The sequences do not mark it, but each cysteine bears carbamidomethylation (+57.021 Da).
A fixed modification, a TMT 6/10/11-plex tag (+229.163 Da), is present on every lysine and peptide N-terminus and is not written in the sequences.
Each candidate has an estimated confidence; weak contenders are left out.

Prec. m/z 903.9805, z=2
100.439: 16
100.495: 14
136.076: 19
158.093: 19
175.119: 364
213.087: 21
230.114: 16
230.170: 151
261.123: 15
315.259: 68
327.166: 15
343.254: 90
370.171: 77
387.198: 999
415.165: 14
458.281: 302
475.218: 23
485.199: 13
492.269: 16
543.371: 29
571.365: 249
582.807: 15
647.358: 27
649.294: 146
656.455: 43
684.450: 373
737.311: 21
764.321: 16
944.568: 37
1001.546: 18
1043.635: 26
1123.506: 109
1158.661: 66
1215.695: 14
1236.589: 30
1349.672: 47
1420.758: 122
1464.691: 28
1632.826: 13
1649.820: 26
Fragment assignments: Y immonium at 136.076; y1-NH3 at 158.093; y1 at 175.119; int. DP at 213.087; tag ion at 230.170; int. PY at 261.123; a1 at 315.259; b1 at 343.254; y3-NH3 at 370.171; y3 at 387.198; b2 at 458.281; int. PYVD at 475.218; y4-NH3 at 485.199; a3 at 543.371; b3 at 571.365; y5 at 649.294; a4 at 656.455; b4 at 684.450; int. PYVDFD at 737.311; y6 at 764.321; b6 at 944.568; b7 at 1043.635; y9 at 1123.506; b8 at 1158.661; y10 at 1236.589; y11 at 1349.672; b10 at 1420.758; y12 at 1464.691; b12 at 1632.826
Peptide: IDLLPYVDFDPDR - 99%
Modifications: only the fixed ones
Formula: C81[13C]4H128N17[15N]O25
Calculated monoisotopic mass: 1805.9403 Da
Intensity explained: 95%
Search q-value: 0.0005
From protein: Hydrogenase accessory protein HypB (hypB, A0A6P1ZDI0)
Position in protein: 165-177
Protein's organism: Oceanidesulfovibrio marinus
Precursor neutral mass: 1805.946 Da
Order taken from the database: P5-Y6, F9-D10, P11-D12

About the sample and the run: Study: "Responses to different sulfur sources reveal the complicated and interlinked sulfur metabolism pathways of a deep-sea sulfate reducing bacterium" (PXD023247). Derived from Oceanidesulfovibrio marinus. Sample details: run type: fraction series; strain: CS1; material: cells. Cleavage enzyme: trypsin. Measured on Q Exactive Plus (HCD).